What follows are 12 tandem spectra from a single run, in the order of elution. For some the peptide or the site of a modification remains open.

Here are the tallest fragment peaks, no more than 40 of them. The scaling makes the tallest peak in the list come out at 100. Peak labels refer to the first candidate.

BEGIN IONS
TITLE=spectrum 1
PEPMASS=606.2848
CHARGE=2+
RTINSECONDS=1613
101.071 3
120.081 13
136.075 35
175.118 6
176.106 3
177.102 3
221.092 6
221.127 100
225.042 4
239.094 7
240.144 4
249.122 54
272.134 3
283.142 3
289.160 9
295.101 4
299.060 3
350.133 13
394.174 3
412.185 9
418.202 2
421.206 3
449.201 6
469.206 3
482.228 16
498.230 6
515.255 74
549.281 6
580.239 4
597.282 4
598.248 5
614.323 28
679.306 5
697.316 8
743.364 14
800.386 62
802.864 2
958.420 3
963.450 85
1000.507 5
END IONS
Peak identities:
221.13 a2
963.45 y8
515.26 y4
800.39 y7
249.12 b2
136.08 imm Y
614.32 y5
482.23 y8^2
743.36 y6
350.13 internal-YGE
120.08 imm F
289.16 y2
412.19 b3
697.32 b6
221.09 internal-YG
175.12 y1
498.23 y4-NH3
449.20 internal-YGEV
598.25 b5
679.31 b6-H2O
580.24 b5-H2O
597.28 prec-H2O^2
469.21 b4
394.17 b3-H2O
272.13 y2-NH3
418.20 y3
Peptide: TFYGEVPENR 0.99
Theoretical neutral mass: 1210.5619 Da
Bond coverage: 8 of 9
Source protein: Cadherin-2 (CDH2, P19022)
Organism: Homo sapiens
Precursor neutral mass: 1210.555 Da

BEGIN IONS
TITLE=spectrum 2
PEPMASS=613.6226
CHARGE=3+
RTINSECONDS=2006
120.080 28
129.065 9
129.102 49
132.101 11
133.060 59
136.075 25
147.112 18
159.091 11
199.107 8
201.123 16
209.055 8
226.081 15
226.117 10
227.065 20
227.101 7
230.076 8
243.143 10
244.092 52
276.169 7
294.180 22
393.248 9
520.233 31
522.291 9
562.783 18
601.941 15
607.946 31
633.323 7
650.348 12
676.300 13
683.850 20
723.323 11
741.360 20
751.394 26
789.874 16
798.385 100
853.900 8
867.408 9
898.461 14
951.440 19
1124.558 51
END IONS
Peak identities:
798.39 y13^2
244.09 b2
1124.56 y9
129.10 y1-H2O
607.95 prec-NH3^3
120.08 imm F
751.39 y6
294.18 y2
227.07 b2-NH3
683.85 y11^2
741.36 y12^2
147.11 y1
562.78 y9^2
789.87 y13-NH3^2
226.08 b2-H2O
898.46 y7
650.35 y5
243.14 internal-NK
393.25 y3
522.29 y4
230.08 internal-ND
853.90 y14-NH3^2
199.11 internal-PE-CO
276.17 y2-H2O
227.10 internal-PE
633.32 y5-NH3
Peptide: DQNDNKPEFTQEVFK 0.99
Theoretical neutral mass: 1837.8483 Da
Bond coverage: 11 of 14
Source protein: Cadherin-1 (CDH1, P12830)
Organism: Homo sapiens
Precursor neutral mass: 1837.846 Da

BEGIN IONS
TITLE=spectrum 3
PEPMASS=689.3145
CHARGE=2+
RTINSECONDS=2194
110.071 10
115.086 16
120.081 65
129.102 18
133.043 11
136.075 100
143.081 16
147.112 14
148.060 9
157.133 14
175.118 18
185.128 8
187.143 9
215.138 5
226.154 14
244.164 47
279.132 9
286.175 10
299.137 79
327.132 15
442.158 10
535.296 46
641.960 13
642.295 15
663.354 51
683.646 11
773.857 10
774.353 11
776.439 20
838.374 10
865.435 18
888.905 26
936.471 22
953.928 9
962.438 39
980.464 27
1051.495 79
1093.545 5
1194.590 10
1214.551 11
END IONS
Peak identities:
136.08 imm Y
1051.50 y9
299.14 a2
120.08 imm F
663.35 y6
535.30 y5
936.47 y8
776.44 y7
175.12 y1
327.13 b2
133.04 imm C(cam)
1214.55 y10
442.16 b3
Peptide: YYDC[+57.0215]LQGGFVR 0.99
Theoretical neutral mass: 1376.6183 Da
Bond coverage: 7 of 10
Source protein: Fibulin-2 (FBLN2, P98095)
Organism: Homo sapiens
Precursor neutral mass: 1376.614 Da

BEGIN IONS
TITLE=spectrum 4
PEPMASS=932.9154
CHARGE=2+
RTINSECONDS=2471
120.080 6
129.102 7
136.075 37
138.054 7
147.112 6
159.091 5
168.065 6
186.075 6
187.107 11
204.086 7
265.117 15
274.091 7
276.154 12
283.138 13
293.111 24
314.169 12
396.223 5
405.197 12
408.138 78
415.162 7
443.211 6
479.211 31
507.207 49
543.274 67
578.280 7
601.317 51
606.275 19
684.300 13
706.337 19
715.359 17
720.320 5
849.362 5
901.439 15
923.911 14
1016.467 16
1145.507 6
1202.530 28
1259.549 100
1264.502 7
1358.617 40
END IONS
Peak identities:
1259.55 y11
408.14 b3
601.32 y5
507.21 b4
1358.62 y12
136.08 imm Y
479.21 a4
1202.53 y10
293.11 b2
606.28 b5
715.36 y6
1016.47 y8
901.44 y7
265.12 a2
923.91 prec-H2O^2
276.15 y2
405.20 y3
314.17 internal-DVV
1264.50 b11
578.28 a5
129.10 y1-H2O
443.21 internal-EDVV
147.11 y1
1145.51 y9
849.36 b8
159.09 imm W
720.32 b7
Peptide: YEDVVGGEDWNPVEEK 0.99
Theoretical neutral mass: 1863.8163 Da
Bond coverage: 13 of 15
Source protein: Secretogranin-2 (SCG2, P13521)
Organism: Homo sapiens
Precursor neutral mass: 1863.816 Da

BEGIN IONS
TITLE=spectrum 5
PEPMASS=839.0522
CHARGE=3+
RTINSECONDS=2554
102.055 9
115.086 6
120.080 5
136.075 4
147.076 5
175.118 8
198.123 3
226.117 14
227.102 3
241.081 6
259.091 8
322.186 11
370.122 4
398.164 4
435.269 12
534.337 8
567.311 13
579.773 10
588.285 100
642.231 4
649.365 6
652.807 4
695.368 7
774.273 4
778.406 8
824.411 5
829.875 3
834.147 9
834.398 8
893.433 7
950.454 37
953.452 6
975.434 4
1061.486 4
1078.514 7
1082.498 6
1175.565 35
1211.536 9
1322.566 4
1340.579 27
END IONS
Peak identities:
588.29 y10^2
950.45 y8
1175.57 y10
1340.58 b12
226.12 internal-PQ
567.31 b6
435.27 y3
322.19 y2
579.77 y10-NH3^2
102.06 imm E
1211.54 b11
778.41 y6
175.12 y1
534.34 y4
259.09 internal-EE
1078.51 y9
695.37 b7
893.43 y7
1082.50 b10
953.45 b9
241.08 internal-EE-H2O
649.37 y5
824.41 b8
120.08 imm F
1061.49 y9-NH3
1322.57 b12-H2O
652.81 y11^2
398.16 internal-PQGD
642.23 internal-PQGDED
227.10 internal-PE
198.12 internal-PQ-CO
Peptide: ALGPEVQEEEEEPQGDEDVLFR 0.99
Theoretical neutral mass: 2514.1398 Da
Bond coverage: 16 of 21
Source protein: Mucosal addressin cell adhesion molecule 1 (MADCAM1, Q13477)
Organism: Homo sapiens
Precursor neutral mass: 2514.135 Da

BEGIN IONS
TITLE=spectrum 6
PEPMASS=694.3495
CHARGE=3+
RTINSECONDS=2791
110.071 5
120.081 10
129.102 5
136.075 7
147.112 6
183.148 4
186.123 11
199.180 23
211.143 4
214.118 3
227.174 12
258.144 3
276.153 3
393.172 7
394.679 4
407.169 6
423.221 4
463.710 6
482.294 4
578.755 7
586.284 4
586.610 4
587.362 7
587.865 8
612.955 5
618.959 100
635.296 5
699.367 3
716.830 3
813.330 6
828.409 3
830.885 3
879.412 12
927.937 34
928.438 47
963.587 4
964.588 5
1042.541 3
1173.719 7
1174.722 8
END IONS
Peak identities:
618.96 y15^3
928.44 y15^2 13C
927.94 y15^2
199.18 a2
227.17 b2
879.41 y14^2
120.08 imm F
136.08 imm Y
147.11 y1
110.07 imm H
129.10 y1-H2O
423.22 y3
586.28 y4
586.61 y14^3
1042.54 y8
258.14 y2-H2O
830.89 y13^2
828.41 y6
699.37 y5
276.15 y2
Peptide: LLPPYASC[+57.0215]HLTELYFEK 0.99
Theoretical neutral mass: 2080.0339 Da
Bond coverage: 10 of 16
Source protein: Prostatic acid phosphatase (ACP3, P15309)
Organism: Homo sapiens
Precursor neutral mass: 2080.027 Da

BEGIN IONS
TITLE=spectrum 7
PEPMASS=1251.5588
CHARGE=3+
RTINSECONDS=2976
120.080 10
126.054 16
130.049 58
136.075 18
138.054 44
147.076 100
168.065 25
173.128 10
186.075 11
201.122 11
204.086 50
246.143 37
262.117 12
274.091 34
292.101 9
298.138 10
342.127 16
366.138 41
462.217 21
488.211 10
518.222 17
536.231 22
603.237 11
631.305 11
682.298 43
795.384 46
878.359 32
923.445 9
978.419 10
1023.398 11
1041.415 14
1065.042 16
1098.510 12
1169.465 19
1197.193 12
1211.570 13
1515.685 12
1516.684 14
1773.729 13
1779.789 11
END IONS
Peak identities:
147.08 y1
130.05 y1-NH3
795.38 y7
682.30 y6
246.14 y2
462.22 y4
1169.47 b10
136.08 imm Y
342.13 internal-PED
1516.68 y15 13C
1041.42 b9
1773.73 b16
1515.69 y15
262.12 b2
1779.79 y17
201.12 internal-TV
1023.40 b9-H2O
603.24 b5
173.13 internal-TV-CO
120.08 imm F
488.21 b4
Peptide: FNPEDSSTYQSTSETVSITYGTGSM[+15.9949]TGILGYDTVQ 0.90
Theoretical neutral mass: 3751.6571 Da
Bond coverage: 13 of 34
Precursor neutral mass: 3751.655 Da

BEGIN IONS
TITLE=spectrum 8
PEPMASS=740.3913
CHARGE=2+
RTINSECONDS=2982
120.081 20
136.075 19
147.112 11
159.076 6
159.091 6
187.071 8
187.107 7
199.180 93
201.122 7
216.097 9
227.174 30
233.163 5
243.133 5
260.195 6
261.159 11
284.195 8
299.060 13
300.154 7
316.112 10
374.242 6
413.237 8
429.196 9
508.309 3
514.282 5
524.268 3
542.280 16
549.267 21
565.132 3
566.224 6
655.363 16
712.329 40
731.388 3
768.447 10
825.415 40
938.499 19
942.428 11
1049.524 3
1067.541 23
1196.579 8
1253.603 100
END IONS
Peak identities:
1253.60 y10
199.18 a2
825.42 y6
712.33 y5
227.17 b2
1067.54 y8
549.27 y4
938.50 y7
136.08 imm Y
542.28 b5
655.36 b6
147.11 y1
768.45 b7
316.11 internal-GEE
429.20 internal-IGEE
1196.58 y9
284.20 b3
413.24 b4
187.07 internal-GE
300.15 internal-IGE
260.20 y2
566.22 internal-LYC[+57.0215]E
159.08 internal-GE-CO
243.13 internal-EI
514.28 a5
731.39 prec-H2O^2
524.27 b5-H2O
1049.52 y8-H2O
Peptide: LIGEEILYC[+57.0215]ELK 0.99
Theoretical neutral mass: 1478.7691 Da
Bond coverage: 9 of 11
Source protein: Membrane cofactor protein (CD46, P15529)
Organism: Homo sapiens
Precursor neutral mass: 1478.768 Da

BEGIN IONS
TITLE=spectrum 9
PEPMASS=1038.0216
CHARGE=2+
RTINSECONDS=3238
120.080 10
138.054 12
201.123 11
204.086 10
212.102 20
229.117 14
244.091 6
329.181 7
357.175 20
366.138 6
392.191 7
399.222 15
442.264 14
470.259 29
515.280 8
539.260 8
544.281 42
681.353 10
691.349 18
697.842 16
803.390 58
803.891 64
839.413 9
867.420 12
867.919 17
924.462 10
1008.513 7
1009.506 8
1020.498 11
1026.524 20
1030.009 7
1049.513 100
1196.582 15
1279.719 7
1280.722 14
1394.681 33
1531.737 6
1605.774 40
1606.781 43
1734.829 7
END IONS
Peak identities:
1049.51 y9
803.89 y14^2 13C
803.39 y14^2
1606.78 y14 13C
544.28 y5
1605.77 y14
1394.68 y12
470.26 b5
1026.52 b10
212.10 internal-PN
691.35 y6
867.92 y16^2 13C
697.84 y12^2
1196.58 y10
399.22 b4
442.26 a5
229.12 b2
867.42 y16^2
201.12 a2
120.08 imm F
681.35 b7
1008.51 b10-H2O
Peptide: DLIGAPNPTFPNFFPNSAR 0.99
Theoretical neutral mass: 2074.0272 Da
Bond coverage: 9 of 18
Source protein: Glutaminyl-peptide cyclotransferase (QPCT, Q16769)
Organism: Homo sapiens
Precursor neutral mass: 2074.029 Da

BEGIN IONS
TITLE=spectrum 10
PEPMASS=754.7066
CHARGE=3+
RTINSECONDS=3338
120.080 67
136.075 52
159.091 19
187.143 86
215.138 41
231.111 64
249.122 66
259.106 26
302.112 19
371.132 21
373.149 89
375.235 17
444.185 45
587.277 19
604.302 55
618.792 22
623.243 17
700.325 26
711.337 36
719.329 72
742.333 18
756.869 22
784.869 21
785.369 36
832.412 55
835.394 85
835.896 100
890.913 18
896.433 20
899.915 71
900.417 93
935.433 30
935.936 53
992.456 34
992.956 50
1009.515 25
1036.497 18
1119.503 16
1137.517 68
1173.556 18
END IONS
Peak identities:
187.14 a2
719.33 y7
1137.52 y11
120.08 imm F
832.41 y8
604.30 y6
136.08 imm Y
215.14 b2
700.33 y13^2
756.87 y14^2
618.79 y12^2
587.28 y6-NH3
375.24 y3
1119.50 y11-H2O
Peptide: TLSTEAFLYVGTM[+15.9949]LDGGDLSR 0.90
Theoretical neutral mass: 2261.0886 Da
Bond coverage: 9 of 20
Source protein: Uromodulin (UMOD, P07911)
Organism: Homo sapiens
Precursor neutral mass: 2261.098 Da

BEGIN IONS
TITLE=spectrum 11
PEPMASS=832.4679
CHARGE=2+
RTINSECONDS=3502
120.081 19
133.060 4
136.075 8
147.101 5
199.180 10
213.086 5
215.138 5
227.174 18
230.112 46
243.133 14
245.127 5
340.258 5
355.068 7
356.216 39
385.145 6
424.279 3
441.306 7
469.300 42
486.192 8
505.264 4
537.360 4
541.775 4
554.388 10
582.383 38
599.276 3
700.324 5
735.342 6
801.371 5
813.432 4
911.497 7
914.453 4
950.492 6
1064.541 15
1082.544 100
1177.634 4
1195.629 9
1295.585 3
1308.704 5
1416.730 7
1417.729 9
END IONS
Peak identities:
1082.54 y10
469.30 b4
356.22 b3
582.38 b5
227.17 b2
1064.54 y10-H2O
243.13 internal-LE
554.39 a5
199.18 a2
1195.63 y11
486.19 y4
441.31 a4
385.15 y3
801.37 y7
1308.70 y12
215.14 internal-LT
700.32 y6
541.78 y10^2
914.45 y8
599.28 y5
Peptide: ILELLPALTTLTNHN[+0.9840] 0.65; ILELLPALTTLTN[+0.9840]HN 0.30
The peaks do not settle the modification site.
Source protein: Fibrillin-1 (FBN1, P35555)
Organism: Homo sapiens
Precursor neutral mass: 1662.921 Da

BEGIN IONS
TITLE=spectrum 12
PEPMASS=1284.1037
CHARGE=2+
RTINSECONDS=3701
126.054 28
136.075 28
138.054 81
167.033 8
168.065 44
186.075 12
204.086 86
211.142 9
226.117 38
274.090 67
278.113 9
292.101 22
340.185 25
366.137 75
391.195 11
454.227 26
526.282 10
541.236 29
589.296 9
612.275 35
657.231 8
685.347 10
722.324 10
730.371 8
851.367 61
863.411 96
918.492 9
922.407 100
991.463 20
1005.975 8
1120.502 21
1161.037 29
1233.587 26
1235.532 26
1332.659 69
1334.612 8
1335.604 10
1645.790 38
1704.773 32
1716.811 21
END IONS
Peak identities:
922.41 b7
863.41 y7
1332.66 b11
851.37 b6
226.12 internal-PQ
1645.79 y14
612.28 internal-PQWEA
1704.77 b14
541.24 internal-PQWE
136.08 imm Y
1233.59 b10
454.23 internal-PLEN
1235.53 y10
340.19 internal-PLE
1716.81 y15
1120.50 b9
991.46 y8
391.20 internal-NYL
1335.60 y11 13C
722.32 b5
526.28 internal-PTLVD
278.11 internal-NY
211.14 internal-PL
1334.61 y11
730.37 internal-PLENYL
Peptide: YFPQWEAPTLVDEQPLENYLD 0.90
Theoretical neutral mass: 2566.1904 Da
Bond coverage: 8 of 20
Precursor neutral mass: 2566.193 Da

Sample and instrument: The biological material was derived from Homo sapiens. The study characterizes chondroitin sulfate linkage and heavy-chain cross-linkage region glycopeptides of the inter-alpha-trypsin inhibitor complex (bikunin) from human plasma, urine and cerebrospinal fluid. Tryptic glycopeptides were enriched by strong anion exchange with stepwise NaCl elution, partially depolymerized with chondroitinase ABC, and analyzed by LC-MS/MS under varying HCD conditions, including sodium adduct analysis and beta elimination. Conditions of this sample: material: urine. Fragmentation technique: HCD.